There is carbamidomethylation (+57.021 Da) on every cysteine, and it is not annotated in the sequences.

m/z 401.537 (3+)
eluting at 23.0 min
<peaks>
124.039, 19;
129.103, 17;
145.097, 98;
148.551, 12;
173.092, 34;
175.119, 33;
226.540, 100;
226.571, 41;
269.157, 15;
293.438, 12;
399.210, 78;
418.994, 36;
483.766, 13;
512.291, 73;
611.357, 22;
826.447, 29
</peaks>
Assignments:
  175.119 y1
  399.210 y3
  512.291 y4
  611.357 y5
  826.447 y7
  173.092 b2
  145.097 a2
Ranked matches: {"TAGM[+15.9949]TNVISHR": "99%"}
PTMs: oxidation on M4 | Formula: C48H83N17O17S | Theoretical neutral mass: 1201.5874 Da | Matched intensity: 58% | Bonds covered: 6 of 10 | Protein's organism: Fervidobacterium gondwanense | Stretches of unproven order: T1-A2, G3-M4, T5-N6, S9-H10

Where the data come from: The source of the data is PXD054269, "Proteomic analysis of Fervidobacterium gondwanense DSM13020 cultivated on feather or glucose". The sample was prepared from Fervidobacterium gondwanense DSM 13020. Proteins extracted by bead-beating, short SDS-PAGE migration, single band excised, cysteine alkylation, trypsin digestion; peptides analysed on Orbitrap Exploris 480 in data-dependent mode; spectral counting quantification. Recorded for this sample: strain: DSM 13020; genome: CP126501. Digestion of the proteins employed trypsin. Spectrometer: Orbitrap Exploris 480.